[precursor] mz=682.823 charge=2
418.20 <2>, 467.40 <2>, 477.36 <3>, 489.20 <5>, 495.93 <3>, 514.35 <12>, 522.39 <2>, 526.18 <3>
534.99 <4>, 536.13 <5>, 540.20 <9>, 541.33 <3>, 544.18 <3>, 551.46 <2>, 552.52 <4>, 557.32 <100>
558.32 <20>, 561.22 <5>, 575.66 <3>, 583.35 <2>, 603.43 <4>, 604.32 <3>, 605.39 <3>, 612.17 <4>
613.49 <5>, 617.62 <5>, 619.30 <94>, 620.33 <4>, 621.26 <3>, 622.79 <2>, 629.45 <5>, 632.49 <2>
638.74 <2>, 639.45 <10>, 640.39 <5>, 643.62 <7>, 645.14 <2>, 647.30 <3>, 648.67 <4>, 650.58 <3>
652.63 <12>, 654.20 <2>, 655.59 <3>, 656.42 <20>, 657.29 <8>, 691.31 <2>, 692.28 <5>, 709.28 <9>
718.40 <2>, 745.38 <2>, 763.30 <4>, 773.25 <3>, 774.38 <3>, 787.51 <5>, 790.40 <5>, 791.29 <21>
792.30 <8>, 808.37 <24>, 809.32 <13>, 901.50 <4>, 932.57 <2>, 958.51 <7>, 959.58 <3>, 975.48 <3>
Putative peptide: DYQGNMVPNK(+43.01)R (strong, 90%)
Explained intensity: 51%; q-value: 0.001; Precursor neutral mass: 1363.631 Da; Order not shown by the fragments: D1-Q3, P8-R11
Assigned peaks:
y4	557.32
y4 13C	558.32
b5-NH3	561.22
y5-NH3	639.45
y5-NH3 13C	640.39
y5	656.42
y5 13C	657.29
b6-H2O	691.31
b6-NH3	692.28
b6	709.28
y6	787.51
b7-H2O	790.40
b7-NH3	791.29
b7-NH3 13C	792.30
b7	808.37
b7 13C	809.32
y7	901.50
y8	958.51
y8 13C	959.58

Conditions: The study's record names Triticum aestivum and [Pennisetum] glaucum subsp. monodii. The sample: extract: total protein, SDS-PAGE pre-fractionated, in-gel tryptic digest. Cleavage enzyme: trypsin. Precursors were fragmented using CID; instrument: LTQ Orbitrap Elite. The fragment scans are low resolution (about ±0.5 m/z).